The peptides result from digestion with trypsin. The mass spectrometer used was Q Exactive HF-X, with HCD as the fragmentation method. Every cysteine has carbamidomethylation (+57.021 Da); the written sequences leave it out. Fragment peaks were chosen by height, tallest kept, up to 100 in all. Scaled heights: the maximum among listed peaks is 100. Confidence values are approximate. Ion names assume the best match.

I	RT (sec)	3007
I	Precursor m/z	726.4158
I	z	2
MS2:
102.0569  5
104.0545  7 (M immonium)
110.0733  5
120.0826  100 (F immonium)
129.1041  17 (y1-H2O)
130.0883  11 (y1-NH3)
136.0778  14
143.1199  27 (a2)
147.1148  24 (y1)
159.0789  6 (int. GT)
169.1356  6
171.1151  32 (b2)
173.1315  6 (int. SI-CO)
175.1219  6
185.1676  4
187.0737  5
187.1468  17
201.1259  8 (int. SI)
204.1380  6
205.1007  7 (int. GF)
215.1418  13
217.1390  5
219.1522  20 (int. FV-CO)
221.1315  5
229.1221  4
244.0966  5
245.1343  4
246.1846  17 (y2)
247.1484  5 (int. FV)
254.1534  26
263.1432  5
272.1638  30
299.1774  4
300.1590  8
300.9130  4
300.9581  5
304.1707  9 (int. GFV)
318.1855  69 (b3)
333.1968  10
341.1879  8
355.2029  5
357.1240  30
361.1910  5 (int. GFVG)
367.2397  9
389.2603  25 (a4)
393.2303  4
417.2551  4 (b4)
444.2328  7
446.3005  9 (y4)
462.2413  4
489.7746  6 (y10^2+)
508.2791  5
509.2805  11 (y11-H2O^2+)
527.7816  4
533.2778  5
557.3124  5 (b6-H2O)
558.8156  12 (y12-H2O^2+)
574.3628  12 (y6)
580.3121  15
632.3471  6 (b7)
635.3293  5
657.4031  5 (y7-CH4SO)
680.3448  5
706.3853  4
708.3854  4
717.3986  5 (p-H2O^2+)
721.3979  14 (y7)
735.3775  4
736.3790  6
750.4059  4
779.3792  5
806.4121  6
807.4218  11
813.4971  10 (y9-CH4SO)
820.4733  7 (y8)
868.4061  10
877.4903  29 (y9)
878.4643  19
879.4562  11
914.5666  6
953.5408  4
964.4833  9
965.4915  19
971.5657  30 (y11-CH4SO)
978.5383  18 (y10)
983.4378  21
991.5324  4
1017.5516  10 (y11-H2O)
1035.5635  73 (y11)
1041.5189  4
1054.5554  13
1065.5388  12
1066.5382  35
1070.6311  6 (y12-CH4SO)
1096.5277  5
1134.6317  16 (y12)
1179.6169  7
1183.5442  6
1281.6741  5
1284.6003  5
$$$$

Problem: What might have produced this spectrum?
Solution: IGFVGTGVM[Oxidation]GASIVK [90%]
Likely also present: GITITSAATTAEWK, charge 2, m/z 725.39; its peaks: b3 272.1638, y2 333.1968, y3 462.2413, y4 533.2778, y6 735.3775, y7 806.4121, y9 964.4833, y10 1065.5388